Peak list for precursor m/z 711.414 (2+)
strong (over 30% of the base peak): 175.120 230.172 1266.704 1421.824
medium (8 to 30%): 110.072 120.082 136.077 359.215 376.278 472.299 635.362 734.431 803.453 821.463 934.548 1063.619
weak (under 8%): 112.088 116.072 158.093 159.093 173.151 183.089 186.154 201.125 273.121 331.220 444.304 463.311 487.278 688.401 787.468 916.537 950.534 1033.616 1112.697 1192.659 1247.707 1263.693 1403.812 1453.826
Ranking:
  (+229.16)-ELYVSLVVDR (99%)
Modified residues: a TMT 6/10/11-plex tag on the N-terminus | Calculated monoisotopic mass: 1420.8129 Da | Explained intensity: 73% | Cleavages seen: 8 of 9 | Species: Cupriavidus necator | Order taken from the database: V8-D9
Marked peaks: 112.088 is imm R-NH3 | 136.077 is imm Y | 158.093 is y1-NH3 | 175.120 is y1 | 201.125 is internal SL | 230.172 is whole tag | 273.121 is y2-NH3 | 331.220 is a1 | 359.215 is b1 | 444.304 is a2 | 472.299 is b2 | 635.362 is b3 | 688.401 is y6 | 734.431 is b4 | 787.468 is y7 | 803.453 is b5-H2O | 821.463 is b5 | 916.537 is b6-H2O | 934.548 is b6 | 950.534 is y8 | 1033.616 is b7 | 1063.619 is y9 | 1247.707 is b9 | 1421.824 is precursor

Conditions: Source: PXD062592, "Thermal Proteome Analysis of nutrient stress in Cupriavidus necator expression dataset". Sample source (organism): Cupriavidus necator H16. Conditions of this sample: strain: H16; material: cells. The proteins had been digested by trypsin. Mass spectrometer used: Q Exactive. Note that fragments of known charge are reported as if singly charged.